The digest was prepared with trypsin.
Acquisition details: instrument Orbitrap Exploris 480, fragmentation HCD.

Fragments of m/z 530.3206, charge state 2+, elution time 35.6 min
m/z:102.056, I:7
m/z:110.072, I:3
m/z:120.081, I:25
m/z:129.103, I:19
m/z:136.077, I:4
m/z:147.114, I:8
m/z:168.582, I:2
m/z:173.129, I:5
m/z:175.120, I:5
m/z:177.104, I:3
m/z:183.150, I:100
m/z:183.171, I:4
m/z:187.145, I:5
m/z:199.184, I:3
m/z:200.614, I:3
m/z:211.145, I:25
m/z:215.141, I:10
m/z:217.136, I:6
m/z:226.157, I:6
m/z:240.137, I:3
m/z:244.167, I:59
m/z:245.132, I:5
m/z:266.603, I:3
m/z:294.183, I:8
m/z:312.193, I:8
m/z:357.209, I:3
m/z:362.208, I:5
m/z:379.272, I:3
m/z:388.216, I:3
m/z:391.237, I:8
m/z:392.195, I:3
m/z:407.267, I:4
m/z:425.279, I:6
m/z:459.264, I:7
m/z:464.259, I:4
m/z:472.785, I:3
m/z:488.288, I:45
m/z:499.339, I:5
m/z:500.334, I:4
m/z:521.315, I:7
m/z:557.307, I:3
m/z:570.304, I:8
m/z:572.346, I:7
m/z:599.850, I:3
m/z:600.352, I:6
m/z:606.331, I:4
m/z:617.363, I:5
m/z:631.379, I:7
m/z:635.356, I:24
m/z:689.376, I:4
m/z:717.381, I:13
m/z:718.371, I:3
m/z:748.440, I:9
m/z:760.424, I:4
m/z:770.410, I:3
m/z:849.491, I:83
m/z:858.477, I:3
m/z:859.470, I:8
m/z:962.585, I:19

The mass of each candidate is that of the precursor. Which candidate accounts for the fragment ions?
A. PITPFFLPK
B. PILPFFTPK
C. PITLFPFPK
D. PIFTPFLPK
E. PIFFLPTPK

C, sequence PITLFPFPK. b and y ions with a match: 7 for A, 5 for B, 12 for C, 6 for D and 5 for E.

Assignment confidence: 0.99
What each peak is: a2+ 183.150, y7+ 849.491, y2+ 244.167, y4+ 488.288, b2+ 211.145, imm(F) 120.081, y5+ 635.356, y1-H2O+ 129.103, y8+ 962.585, int. IT 215.141, y6+ 748.440, b3+ 312.193, b3-H2O+ 294.183, y3+ 391.237, y1+ 147.114, b5+ 572.346, int. TLFP 459.264, precursor-H2O++ 521.315, y2-H2O+ 226.157, int. FP-CO 217.136, b4+ 425.279, int. TLF 362.208, int. FP 245.132, int. IT-CO 187.145, b4-H2O+ 407.267, y8-H2O++ 472.785